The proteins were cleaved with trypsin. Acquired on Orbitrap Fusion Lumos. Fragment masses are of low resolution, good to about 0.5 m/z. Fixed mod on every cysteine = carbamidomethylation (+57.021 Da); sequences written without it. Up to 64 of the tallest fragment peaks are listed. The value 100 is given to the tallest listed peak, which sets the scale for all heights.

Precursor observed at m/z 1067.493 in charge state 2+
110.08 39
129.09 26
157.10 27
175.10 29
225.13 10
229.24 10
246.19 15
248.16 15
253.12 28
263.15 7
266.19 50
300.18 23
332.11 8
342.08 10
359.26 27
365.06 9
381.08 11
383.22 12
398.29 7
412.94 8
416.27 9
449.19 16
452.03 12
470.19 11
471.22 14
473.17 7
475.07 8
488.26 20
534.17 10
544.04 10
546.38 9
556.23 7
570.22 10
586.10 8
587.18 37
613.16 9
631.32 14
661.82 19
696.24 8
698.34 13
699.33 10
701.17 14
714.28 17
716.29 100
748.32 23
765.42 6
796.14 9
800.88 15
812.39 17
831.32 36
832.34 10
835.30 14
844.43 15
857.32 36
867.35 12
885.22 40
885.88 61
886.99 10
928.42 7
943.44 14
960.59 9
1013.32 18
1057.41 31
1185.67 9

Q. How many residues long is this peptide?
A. It contains 18 residues.

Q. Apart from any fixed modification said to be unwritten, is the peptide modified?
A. Yes, it bears oxidation on M4.

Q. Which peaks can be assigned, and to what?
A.
y1 +R	175.10
y2 +A	246.19
y3 +L	359.26
y4 +E	488.26
y5 +V	587.18
y6 +E	716.29
y7 +D	831.32
y8 +E	960.59
y9 +P	1057.41
y10 +K	1185.67
y11(2+) +H	661.82
y13(2+) +YD	800.88
y14(2+) +S	844.43
b3 +ALD	300.18
b5 +M(ox)S	534.17
b7 +YD	812.39
y4-H2O	470.19
y4-NH3	471.22
y5-NH3	570.22
y6-H2O	698.34
y8-NH3	943.44
b13-H2O(2+)	765.42
a2 or y1-H2O	157.10
immonium H	110.08
y7 iso1	832.34

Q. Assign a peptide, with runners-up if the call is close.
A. {"ALDM(ox)SYDHKPEDEVELAR": "99%"}

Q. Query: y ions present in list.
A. y1, y2, y3, y4, y5, y6, y7, y8, y9, y10, y11, y13 and y14.

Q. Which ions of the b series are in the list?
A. b3, b5 and b7.

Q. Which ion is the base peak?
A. The ion y6 accounts for m/z 716.29: the last 6 residues (EVELAR), charge 1+.